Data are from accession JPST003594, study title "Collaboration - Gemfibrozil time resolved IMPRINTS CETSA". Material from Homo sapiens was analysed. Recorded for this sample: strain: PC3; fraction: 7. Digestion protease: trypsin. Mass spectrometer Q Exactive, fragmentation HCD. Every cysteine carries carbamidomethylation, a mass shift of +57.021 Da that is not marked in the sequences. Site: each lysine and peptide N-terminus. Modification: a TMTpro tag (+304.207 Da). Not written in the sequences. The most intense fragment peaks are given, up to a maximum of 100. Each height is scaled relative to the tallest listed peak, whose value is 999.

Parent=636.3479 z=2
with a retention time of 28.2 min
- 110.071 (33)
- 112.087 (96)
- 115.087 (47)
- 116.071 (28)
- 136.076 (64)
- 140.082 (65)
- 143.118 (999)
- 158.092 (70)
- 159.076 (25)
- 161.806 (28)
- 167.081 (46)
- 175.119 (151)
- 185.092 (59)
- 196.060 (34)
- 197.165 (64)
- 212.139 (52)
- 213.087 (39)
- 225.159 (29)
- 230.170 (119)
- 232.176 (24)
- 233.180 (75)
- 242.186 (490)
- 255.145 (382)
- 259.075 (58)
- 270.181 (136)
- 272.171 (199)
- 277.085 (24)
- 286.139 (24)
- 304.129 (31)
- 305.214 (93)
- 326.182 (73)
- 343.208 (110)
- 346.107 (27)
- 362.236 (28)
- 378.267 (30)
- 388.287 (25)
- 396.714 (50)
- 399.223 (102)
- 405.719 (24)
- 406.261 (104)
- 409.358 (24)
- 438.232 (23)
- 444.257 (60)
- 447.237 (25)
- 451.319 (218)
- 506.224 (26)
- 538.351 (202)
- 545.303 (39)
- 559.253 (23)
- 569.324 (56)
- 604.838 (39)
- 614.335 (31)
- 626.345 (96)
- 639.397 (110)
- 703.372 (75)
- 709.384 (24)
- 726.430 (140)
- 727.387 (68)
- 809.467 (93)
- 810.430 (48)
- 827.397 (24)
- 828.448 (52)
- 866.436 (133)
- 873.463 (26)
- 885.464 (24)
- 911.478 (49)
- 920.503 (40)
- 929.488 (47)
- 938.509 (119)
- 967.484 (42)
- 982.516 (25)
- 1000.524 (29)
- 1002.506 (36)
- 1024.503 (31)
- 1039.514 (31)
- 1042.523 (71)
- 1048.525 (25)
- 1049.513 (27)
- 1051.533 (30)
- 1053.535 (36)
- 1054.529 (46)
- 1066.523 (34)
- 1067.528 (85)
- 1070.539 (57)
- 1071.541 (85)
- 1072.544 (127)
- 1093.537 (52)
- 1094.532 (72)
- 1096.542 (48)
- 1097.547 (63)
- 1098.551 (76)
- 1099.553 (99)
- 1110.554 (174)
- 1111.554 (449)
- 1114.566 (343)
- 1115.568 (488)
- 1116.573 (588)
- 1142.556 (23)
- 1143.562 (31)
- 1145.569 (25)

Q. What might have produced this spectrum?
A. TYGTTTAPR (0.99)

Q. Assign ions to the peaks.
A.
112.087,Imm-R-NH3
136.076,Imm-Y
158.092,y1-NH3
175.119,y1
255.145,y2-NH3
272.171,y2
305.214,cleaved tag
326.182,y3-NH3
343.208,y3
378.267,a1
406.261,b1
444.257,y4
545.303,y5
569.324,b2
626.345,b3
703.372,y7
709.384,b4-H2O
727.387,b4
810.430,b5-H2O
828.448,b5
866.436,y8
911.478,b6-H2O
929.488,b6
982.516,b7-H2O
1000.524,b7

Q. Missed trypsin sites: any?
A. No.